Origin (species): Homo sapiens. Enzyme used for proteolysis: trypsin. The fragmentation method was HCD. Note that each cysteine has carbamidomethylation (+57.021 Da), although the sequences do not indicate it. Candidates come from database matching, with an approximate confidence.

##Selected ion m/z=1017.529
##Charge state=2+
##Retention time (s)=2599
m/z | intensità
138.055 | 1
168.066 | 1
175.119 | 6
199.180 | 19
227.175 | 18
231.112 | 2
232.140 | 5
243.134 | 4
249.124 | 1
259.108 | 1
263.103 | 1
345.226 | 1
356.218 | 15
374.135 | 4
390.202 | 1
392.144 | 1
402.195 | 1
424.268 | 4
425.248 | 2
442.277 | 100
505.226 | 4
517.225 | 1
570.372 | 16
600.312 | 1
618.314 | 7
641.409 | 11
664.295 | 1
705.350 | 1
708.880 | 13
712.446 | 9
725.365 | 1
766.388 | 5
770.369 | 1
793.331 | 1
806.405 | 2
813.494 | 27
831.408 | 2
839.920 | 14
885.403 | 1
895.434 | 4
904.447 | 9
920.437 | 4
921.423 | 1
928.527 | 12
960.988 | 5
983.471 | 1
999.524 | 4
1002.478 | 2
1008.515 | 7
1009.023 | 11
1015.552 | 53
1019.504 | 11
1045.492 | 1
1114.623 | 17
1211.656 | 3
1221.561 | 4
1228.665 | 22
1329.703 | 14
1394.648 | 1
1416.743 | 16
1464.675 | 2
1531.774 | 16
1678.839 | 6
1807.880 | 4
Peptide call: LLEFDSTNVSDTAAKPLGR
How sure: near certain
Formula: C88H144N24O31
Bonds covered: 18 of 18
From protein: Glycosylated lysosomal membrane protein (GLMP, Q8WWB7)
Location: 127-145
Observed mass: 2033.043 Da
Matched peaks:
175.119 y1
199.180 a2
227.175 b2
232.140 y2
243.134 int(LE)
263.103 int(FD)
345.226 y3
356.218 b3
374.135 int(EFD-H2O)
390.202 int(LEF)
392.144 int(EFD)
402.195 int(STNV)
424.268 y4-H2O
425.248 y4-NH3
442.277 y4
505.226 int(LEFD)
570.372 y5
618.314 b5
641.409 y6
705.350 b6
708.880 y14++
712.446 y7
766.388 y15++
813.494 y8
831.408 y16-NH3++
839.920 y16++
895.434 y17-H2O++
904.447 y17++
920.437 b8
928.527 y9
960.988 y18++
1002.478 b9-NH3
1008.515 prec-H2O++
1009.023 prec-NH3++
1015.552 y10
1019.504 b9
1114.623 y11
1221.561 b11
1228.665 y12
1329.703 y13
1416.743 y14
1464.675 b14
1531.774 y15
1678.839 y16
1807.880 y17